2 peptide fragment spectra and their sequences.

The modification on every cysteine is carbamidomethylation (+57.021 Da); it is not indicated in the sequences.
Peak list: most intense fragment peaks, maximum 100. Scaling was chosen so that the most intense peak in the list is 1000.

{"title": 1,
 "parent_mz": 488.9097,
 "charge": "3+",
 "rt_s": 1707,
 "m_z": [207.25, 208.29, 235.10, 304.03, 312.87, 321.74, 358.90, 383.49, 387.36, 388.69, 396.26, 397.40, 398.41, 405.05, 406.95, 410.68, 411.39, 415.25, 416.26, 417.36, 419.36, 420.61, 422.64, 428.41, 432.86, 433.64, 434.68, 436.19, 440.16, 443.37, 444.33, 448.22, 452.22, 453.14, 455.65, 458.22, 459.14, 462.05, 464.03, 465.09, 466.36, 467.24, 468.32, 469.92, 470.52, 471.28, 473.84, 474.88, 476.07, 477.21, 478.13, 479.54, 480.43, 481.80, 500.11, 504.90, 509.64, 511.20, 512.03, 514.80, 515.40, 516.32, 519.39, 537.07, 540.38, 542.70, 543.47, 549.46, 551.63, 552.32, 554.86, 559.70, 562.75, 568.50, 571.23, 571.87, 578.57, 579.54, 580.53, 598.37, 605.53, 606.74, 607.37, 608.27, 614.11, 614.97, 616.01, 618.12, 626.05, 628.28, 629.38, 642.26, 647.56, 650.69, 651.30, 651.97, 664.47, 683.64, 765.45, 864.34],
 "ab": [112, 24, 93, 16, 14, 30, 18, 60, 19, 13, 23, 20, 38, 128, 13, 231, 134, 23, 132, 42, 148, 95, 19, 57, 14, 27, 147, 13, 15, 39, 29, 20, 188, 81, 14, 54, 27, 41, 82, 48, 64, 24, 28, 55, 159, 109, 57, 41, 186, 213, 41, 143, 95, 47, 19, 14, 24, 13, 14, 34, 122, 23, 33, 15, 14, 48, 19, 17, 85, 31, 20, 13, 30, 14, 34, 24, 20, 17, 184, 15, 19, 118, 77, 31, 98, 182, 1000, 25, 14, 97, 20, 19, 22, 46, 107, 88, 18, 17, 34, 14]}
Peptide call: YAAGHTVHLSSCR[Label:13C(6)]
Estimated probability: 0.99
Not ruled out: none found
Calculated mass: 1463.7035 Da | Bond coverage: 9 of 12
Interpreted peaks:
- 207.25: a2
- 235.10: b2
- 419.36: b8 2+
- 434.68: y12 3+
- 476.07: b9 2+
- 515.40: y4
- 516.32: y4 isotope
- 519.39: b10 2+
- 551.63: y9 2+
- 562.75: b11 2+
- 580.53: y10 2+
- 616.01: y11 2+
- 628.28: y5
- 629.38: y5 isotope
- 651.30: y12 2+
- 765.45: y6

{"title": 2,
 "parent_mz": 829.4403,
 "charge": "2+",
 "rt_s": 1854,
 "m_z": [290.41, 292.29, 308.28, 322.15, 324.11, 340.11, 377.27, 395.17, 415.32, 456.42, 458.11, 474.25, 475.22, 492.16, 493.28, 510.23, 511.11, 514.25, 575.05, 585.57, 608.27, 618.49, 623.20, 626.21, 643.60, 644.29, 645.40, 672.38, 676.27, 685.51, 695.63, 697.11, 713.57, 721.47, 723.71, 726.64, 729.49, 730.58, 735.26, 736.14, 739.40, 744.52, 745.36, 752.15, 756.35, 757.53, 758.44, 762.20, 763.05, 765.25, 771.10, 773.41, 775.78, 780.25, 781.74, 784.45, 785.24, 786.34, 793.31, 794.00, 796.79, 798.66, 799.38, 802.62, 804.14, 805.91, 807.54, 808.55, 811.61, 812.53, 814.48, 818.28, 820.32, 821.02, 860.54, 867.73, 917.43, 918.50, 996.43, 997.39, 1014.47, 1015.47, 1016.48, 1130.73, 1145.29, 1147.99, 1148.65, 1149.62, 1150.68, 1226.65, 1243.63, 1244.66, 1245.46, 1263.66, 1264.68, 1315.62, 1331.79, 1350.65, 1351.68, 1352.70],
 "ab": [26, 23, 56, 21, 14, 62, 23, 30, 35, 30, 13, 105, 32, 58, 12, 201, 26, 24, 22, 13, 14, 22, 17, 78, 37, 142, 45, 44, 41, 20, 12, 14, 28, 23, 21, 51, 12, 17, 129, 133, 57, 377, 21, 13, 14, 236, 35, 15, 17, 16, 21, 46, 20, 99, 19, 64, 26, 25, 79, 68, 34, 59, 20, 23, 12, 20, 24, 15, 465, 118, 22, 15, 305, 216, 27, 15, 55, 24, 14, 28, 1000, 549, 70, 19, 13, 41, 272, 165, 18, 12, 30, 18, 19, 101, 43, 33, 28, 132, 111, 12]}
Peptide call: VAHSDK[Label:13C(6)]PGSTSAVSFR[Label:13C(6)]
Estimated probability: 0.99
Not ruled out: none found
Calculated mass: 1656.8622 Da | Bond coverage: 11 of 15
Interpreted peaks:
- 308.28: b3
- 377.27: b4-H2O
- 395.17: b4
- 415.32: y3
- 492.16: b5-H2O
- 493.28: b5-H2O isotope
- 510.23: b5
- 511.11: b5 isotope
- 514.25: y4
- 644.29: b6
- 645.40: b6 isotope
- 672.38: y6
- 735.26: y14-H2O 2+
- 744.52: y14 2+
- 773.41: y7
- 780.25: y15 2+ or b8-H2O
- 820.32: prec-H2O 2+
- 860.54: y8
- 917.43: y9
- 918.50: y9 isotope
- 997.39: y10-NH3
- 1014.47: y10
- 1015.47: y10 isotope
- 1148.65: y11
- 1149.62: y11 isotope
- 1243.63: b13
- 1244.66: b13 isotope
- 1263.66: y12
- 1264.68: y12 isotope
- 1350.65: y13
- 1351.68: y13 isotope

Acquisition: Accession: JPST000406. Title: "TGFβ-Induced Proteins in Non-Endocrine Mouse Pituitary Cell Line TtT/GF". Organism: Mus musculus. The protein sample was treated with trypsin for digestion. Measurements were performed with LTQ Orbitrap as the instrument. MS2 resolution: low (0.5 m/z tolerance).